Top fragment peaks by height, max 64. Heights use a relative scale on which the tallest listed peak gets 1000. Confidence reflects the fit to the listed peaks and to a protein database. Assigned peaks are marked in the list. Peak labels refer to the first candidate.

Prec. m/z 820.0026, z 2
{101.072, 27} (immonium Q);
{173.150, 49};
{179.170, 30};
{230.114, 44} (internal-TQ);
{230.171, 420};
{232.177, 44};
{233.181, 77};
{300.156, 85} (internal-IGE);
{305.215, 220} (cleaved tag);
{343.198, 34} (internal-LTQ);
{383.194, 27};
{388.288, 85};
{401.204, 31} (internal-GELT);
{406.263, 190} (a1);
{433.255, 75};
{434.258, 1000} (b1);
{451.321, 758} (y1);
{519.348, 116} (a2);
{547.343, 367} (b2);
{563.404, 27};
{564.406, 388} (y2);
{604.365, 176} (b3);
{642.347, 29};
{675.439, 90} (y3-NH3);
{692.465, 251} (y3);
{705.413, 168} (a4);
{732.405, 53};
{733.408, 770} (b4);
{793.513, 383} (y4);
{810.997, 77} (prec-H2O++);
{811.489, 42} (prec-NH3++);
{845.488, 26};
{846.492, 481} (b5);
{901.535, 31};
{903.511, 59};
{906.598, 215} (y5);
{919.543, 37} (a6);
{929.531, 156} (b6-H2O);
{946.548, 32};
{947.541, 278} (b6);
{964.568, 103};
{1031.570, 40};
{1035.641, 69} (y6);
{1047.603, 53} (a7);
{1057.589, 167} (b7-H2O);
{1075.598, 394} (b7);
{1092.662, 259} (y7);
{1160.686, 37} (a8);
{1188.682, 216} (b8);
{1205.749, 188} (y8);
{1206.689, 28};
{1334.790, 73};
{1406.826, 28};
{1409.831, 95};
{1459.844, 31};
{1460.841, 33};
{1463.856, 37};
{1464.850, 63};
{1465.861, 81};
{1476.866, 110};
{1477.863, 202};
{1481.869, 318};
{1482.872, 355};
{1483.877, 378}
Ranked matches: {"[TMTpro]-EIGELTQLK[TMTpro]": 0.99}
PTMs: a TMTpro tag on the N-terminus and a TMTpro tag on K9 | Elemental formula: C61[13C]14H129N13[15N]4O22 | Explained intensity: 72% | Measured neutral mass: 1637.991 Da | Residues the ladder does not order: none

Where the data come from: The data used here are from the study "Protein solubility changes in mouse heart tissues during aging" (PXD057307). The sample derives from Mus musculus. Conditions of this sample: material: heart tissue; fraction: 40. For digestion, trypsin was used. MS instrument: Q Exactive HF | fragmentation: HCD.